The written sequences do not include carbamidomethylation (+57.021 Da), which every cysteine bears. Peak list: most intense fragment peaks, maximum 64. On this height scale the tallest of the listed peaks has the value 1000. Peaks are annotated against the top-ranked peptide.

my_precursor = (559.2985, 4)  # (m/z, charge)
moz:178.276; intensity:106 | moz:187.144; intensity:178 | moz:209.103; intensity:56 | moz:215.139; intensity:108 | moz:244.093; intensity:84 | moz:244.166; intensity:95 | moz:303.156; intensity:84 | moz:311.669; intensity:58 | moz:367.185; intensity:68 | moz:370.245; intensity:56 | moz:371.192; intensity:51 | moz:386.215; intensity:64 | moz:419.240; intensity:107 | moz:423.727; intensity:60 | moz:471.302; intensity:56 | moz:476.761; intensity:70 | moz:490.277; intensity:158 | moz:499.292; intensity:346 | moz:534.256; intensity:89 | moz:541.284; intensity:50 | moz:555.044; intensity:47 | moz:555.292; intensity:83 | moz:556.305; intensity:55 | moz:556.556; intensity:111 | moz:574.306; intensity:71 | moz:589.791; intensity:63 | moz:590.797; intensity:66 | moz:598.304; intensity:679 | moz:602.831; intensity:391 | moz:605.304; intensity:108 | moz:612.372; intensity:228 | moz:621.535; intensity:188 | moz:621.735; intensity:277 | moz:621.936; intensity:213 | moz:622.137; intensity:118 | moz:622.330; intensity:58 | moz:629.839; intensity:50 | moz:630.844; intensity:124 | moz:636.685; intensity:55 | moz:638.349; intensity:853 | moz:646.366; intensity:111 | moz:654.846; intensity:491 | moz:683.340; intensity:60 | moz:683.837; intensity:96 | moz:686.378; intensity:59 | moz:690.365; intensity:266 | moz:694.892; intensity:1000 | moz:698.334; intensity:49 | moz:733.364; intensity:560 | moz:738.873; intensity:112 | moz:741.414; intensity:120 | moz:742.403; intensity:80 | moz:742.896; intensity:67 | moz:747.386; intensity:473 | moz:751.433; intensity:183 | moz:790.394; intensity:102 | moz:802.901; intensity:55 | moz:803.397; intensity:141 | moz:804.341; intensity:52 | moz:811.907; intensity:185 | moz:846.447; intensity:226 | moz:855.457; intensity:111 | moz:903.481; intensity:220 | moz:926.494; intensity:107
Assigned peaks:
y7++ 476.761
y8++ 541.284
y9++ 598.304
y10++ 654.846
y11++ 690.365
y12++ 747.386
y13++ 811.907
b3 370.245
b4 499.292
b5 612.372
b6 741.414
b7 855.457
b8 926.494
y9-NH3++ 589.791
y12-NH3++ 738.873
y13-H2O++ 802.901
y13-NH3++ 803.397
precursor-NH3++++ 555.044
int(LQE) 371.192
precursor-NH3++++ iso1 555.292
Hits:
1. KLQEIENAINEYRIRCGK	0.99
Modifications: only the fixed ones; Error: +0.5 ppm; Matched intensity: 35%; Cleavages seen: 9 of 17; Taxon: Homo sapiens

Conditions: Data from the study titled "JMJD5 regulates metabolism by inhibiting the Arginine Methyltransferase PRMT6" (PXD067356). Species listed for the study: Homo sapiens and Mus musculus. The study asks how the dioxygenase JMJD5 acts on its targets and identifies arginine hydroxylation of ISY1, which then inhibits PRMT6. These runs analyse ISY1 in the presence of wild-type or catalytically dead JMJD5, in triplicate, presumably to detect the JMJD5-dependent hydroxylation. Sample conditions: genotype: JMJD5 catalytically dead mutant. Proteins were digested with trypsin. How were the spectra acquired? On Orbitrap Fusion Lumos, using HCD.